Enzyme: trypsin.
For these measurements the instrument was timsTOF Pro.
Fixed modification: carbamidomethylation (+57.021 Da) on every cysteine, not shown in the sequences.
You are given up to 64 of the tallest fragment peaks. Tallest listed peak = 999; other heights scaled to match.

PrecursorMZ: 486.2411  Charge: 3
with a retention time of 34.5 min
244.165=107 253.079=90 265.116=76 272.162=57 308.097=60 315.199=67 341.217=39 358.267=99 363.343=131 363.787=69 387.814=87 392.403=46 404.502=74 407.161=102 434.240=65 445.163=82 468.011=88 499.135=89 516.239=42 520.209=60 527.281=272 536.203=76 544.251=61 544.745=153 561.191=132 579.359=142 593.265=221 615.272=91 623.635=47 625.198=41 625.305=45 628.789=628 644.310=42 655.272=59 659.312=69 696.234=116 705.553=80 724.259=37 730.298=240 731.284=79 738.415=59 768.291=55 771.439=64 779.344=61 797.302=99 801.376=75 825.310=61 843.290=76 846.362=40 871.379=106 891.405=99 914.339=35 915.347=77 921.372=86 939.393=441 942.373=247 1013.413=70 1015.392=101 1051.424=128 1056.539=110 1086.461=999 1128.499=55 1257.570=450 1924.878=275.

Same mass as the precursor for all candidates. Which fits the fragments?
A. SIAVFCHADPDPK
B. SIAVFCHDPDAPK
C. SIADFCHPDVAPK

B = SIAVFCHDPDAPK. b and y ion matches: 6 for A, 8 for B and 5 for C.

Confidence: 0.90
Assignments:
m/z 1086.46: y9
m/z 628.79: y11++
m/z 939.39: y8
m/z 527.28: y5
m/z 593.27: y10++
m/z 244.17: y2
m/z 921.37: y8-H2O
m/z 445.16: int. FCH
m/z 315.20: y3
m/z 272.16: b3